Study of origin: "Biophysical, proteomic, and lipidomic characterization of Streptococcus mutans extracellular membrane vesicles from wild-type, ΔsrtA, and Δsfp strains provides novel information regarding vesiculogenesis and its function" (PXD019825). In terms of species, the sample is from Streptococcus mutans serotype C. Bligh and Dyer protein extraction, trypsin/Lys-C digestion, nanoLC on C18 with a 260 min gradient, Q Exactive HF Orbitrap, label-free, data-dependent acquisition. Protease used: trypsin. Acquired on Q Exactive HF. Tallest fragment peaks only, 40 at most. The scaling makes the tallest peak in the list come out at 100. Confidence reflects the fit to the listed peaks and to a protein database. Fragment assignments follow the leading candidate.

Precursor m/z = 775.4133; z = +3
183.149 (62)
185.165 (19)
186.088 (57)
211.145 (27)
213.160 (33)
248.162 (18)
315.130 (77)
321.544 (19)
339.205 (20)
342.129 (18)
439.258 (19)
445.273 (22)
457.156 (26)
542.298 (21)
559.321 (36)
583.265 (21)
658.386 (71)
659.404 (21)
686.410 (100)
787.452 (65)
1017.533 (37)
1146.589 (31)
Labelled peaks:
445.273,y4
559.321,y5 +N
658.386,y6 +V
1017.533,y9 +DML
1146.589,y10 +E
186.088,b2 +AN
315.130,b3 +E
542.298,y5-NH3
183.149,LP-CO internal
185.165,LV-CO internal
211.145,LP internal
213.160,LV internal
339.205,PIQ internal
439.258,IDLP internal
Likeliest peptide: ANEIAIDLPIQEDMLVNGQIK (confidence 0.90)
Mods: none
Molecular formula: C101H170N26O34S
Mass error: +3.7 ppm
Source protein: Xaa-Pro dipeptidyl-peptidase (pepX, Q8DVS2)
Protein positions: 596-616
Taxon: Streptococcus mutans